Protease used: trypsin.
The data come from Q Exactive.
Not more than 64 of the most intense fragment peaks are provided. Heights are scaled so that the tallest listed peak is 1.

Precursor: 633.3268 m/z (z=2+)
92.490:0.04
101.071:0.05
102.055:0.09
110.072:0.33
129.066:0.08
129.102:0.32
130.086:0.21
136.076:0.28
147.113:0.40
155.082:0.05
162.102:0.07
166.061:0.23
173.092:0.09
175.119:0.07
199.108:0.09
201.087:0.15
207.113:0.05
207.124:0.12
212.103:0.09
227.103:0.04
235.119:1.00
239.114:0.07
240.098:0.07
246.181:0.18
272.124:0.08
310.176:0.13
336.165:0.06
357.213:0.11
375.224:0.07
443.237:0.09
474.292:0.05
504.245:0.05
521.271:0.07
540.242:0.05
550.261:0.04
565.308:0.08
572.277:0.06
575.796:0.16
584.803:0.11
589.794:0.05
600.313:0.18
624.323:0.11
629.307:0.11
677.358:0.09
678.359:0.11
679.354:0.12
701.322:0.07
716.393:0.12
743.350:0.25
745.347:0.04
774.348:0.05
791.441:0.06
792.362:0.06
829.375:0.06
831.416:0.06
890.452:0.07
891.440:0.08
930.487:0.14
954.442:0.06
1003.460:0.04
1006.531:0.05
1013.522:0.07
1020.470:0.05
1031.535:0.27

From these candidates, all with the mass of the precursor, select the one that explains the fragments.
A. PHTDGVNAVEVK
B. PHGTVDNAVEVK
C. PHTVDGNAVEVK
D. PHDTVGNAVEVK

Candidate C. Matches (b and y ions) = 12 for A, 10 for B, 15 for C and 12 for D.

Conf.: 99%
Peak assignments:
  102.055 immonium E
  110.072 immonium H
  129.102 y1-H2O
  130.086 y1-NH3
  147.113 y1
  207.124 a2
  235.119 b2
  239.114 int HT
  246.181 y2
  272.124 int VDG
  336.165 b3
  357.213 y3-H2O
  375.224 y3
  474.292 y4
  550.261 b5
  575.796 y11-H2O++
  584.803 y11++
  624.323 precursor-H2O++
  716.393 y7
  774.348 b8-H2O
  792.362 b8
  831.416 y8
  891.440 b9
  930.487 y9
  1013.522 y10-H2O
  1020.470 b10
  1031.535 y10